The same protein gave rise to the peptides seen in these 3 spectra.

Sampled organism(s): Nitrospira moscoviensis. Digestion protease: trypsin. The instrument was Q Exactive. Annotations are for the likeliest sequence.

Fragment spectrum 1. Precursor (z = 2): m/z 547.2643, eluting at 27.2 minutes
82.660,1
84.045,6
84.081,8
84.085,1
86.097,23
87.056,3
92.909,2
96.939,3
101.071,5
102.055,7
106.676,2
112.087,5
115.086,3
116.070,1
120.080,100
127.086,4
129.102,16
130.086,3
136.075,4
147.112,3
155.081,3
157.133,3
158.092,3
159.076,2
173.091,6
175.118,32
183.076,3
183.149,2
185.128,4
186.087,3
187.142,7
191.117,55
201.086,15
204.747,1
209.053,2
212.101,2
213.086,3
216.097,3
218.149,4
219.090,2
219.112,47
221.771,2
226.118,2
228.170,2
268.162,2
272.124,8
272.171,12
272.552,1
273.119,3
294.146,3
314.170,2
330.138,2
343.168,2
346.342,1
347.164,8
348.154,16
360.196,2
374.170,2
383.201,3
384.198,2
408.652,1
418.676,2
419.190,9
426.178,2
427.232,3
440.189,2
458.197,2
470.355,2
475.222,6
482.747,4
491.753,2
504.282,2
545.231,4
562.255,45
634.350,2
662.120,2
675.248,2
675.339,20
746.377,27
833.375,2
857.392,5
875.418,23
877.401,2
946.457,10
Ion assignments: 84.045 is imm E-H2O, 86.097 is imm L/I, 101.071 is imm Q, 102.055 is imm E, 112.087 is imm R-NH3, 120.080 is imm F, 157.133 is int AI-CO, 158.092 is y1-NH3, 173.091 is int AE-CO, 175.118 is y1, 183.076 is int AE-H2O, 185.128 is int AI, 186.087 is int QG, 191.117 is a2, 201.086 is int AE, 216.097 is int SQ, 219.112 is b2, 272.124 is int AEA, 273.119 is y2-NH3, 314.170 is int EAI, 330.138 is y3-NH3, 347.164 is y3, 348.154 is b3, 419.190 is b4, 458.197 is y4-NH3, 475.222 is y4, 545.231 is y5-NH3, 562.255 is y5, 675.339 is y6, 746.377 is y7, 875.418 is y8, 946.457 is y9
Candidates:
1. FAEAISQGDR	99%

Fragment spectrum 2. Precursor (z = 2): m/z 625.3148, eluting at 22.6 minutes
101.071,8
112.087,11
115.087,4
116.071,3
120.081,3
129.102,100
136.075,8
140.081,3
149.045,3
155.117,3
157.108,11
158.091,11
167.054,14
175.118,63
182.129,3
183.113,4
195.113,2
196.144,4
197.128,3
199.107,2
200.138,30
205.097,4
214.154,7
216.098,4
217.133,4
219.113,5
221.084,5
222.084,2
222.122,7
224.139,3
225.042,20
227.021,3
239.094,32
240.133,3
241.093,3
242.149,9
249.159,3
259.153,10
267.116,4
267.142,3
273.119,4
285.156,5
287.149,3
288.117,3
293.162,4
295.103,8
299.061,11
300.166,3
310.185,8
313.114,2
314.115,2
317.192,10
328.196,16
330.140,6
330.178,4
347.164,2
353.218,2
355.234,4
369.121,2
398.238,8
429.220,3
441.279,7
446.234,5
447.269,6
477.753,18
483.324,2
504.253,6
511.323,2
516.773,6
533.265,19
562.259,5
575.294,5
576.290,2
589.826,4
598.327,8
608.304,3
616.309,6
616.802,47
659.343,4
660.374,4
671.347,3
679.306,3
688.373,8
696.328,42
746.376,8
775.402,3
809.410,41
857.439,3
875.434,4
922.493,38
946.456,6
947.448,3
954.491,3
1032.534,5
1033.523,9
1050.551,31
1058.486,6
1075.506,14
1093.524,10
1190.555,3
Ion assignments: 101.071 is imm Q, 112.087 is imm R-NH3, 120.081 is imm F, 157.108 is y1-H2O, 158.091 is y1-NH3, 175.118 is y1, 273.119 is y2-NH3, 287.149 is b2-NH3, 330.140 is y3-NH3, 347.164 is y3, 504.253 is b4, 562.259 is y5, 575.294 is b5, 616.309 is p-H2O²⁺, 616.802 is p-NH3²⁺, 671.347 is b6-NH3, 688.373 is b6, 746.376 is y7, 775.402 is b7, 875.434 is y8, 946.456 is y9, 1058.486 is b10-NH3, 1075.506 is b10, 1093.524 is y10
Candidates:
1. RFAEAISQGDR	99%
Looks chimeric with: AKQLLYSEAAR [z=2] - 200.138 is b2, 317.192 is y3, 328.196 is b3, 441.279 is b4, 446.234 is y4, 533.265 is y5, 696.328 is y6, 809.410 is y7, 922.493 is y8, 1050.551 is y9

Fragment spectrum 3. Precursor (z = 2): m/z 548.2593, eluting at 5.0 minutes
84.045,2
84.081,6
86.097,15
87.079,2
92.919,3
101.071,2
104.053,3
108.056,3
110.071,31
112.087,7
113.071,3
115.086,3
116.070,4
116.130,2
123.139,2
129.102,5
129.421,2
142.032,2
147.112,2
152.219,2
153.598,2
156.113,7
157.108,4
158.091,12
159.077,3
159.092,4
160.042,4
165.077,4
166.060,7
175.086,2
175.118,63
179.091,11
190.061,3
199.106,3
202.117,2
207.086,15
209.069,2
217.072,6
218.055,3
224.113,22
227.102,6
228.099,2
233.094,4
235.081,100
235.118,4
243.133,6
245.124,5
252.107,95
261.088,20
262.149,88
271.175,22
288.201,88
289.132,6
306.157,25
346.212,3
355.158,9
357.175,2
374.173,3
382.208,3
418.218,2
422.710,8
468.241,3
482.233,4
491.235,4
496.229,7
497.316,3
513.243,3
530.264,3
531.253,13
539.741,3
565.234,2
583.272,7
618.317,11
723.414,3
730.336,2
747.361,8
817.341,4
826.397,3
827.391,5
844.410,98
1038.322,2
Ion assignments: 84.045 is imm E-H2O, 86.097 is imm L/I, 101.071 is imm Q, 110.071 is imm H, 112.087 is imm R-NH3, 157.108 is y1-H2O, 158.091 is y1-NH3, 175.118 is y1, 199.106 is int PE-CO, 224.113 is a2, 227.102 is int PE, 235.081 is b2-NH3, 235.118 is int HP, 245.124 is y2-NH3, 252.107 is b2, 262.149 is y2, 355.158 is int PEQ, 357.175 is int QLD, 422.710 is y7²⁺, 468.241 is int PEQL, 482.233 is y8-H2O²⁺, 491.235 is y8²⁺, 539.741 is p-NH3²⁺, 583.272 is int PEQLD, 618.317 is y5, 730.336 is y6-NH3, 747.361 is y6, 817.341 is b7-NH3, 826.397 is y7-H2O, 827.391 is y7-NH3, 844.410 is y7
Candidates:
1. NHPEQLDSR	99%

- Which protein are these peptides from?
  Uncharacterized protein (NITMOv2_4591, A0A0K2GJ39).

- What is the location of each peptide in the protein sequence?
  RFAEAISQGDR (51-61), FAEAISQGDR (52-61), NHPEQLDSR (402-410).

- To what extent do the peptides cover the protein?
  Sequence coverage is 4% (20 of 566 residues).